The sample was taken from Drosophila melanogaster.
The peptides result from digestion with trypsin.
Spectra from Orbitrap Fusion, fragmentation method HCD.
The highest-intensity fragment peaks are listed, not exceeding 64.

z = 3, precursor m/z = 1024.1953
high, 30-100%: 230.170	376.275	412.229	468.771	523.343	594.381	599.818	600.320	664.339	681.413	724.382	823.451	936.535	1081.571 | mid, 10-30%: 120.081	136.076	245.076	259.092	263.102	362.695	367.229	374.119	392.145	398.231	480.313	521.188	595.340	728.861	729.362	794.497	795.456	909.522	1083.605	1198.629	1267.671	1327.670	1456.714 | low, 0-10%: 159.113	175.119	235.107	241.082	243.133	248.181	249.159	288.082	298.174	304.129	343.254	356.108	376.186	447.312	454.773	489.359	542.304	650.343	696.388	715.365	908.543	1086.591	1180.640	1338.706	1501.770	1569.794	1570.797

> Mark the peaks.
376.275,y1
523.343,y2
594.381,y3
681.413,y4
794.497,y5
909.522,y6
1081.571,y8
1180.640,y9
1267.671,y10
1338.706,y11
1501.770,y12
367.229,b1
480.313,b2
595.340,b3
298.174,b3(2+)
724.382,b4
362.695,b4(2+)
823.451,b5
412.229,b5(2+)
936.535,b6
468.771,b6(2+)
1083.605,b7
542.304,b7(2+)
1198.629,b8
599.818,b8(2+)
1327.670,b9
664.339,b9(2+)
1456.714,b10
728.861,b10(2+)
1569.794,b11
696.388,a4
795.456,a5
908.543,a6
235.107,internal YA
241.082,internal EE-18
243.133,internal EL
245.076,internal DE
259.092,internal EE
263.102,internal FD
288.082,internal GDD
356.108,internal DEE-18
374.119,internal DEE
376.186,internal IFD
392.145,internal FDE
521.188,internal FDEE
120.081,imm F
136.076,imm Y
230.170,tag ion
600.320,b8(2+) 13C
729.362,b10(2+) 13C
1570.797,b11 13C

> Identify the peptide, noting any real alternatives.
#1 [TMT6plex]-HLDEVIFDEELYASVGDDLSAFK[TMT6plex] - 99%

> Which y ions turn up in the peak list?
y1, y2, y3, y4, y5, y6, y8, y9, y10, y11 and y12.

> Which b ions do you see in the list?
b1, b2, b3, b4, b5, b6, b7, b8, b9, b10 and b11.

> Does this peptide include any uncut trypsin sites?
No, none.

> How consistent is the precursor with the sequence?
m/z calculated: 1024.1936. Resulting error: +1.7 ppm.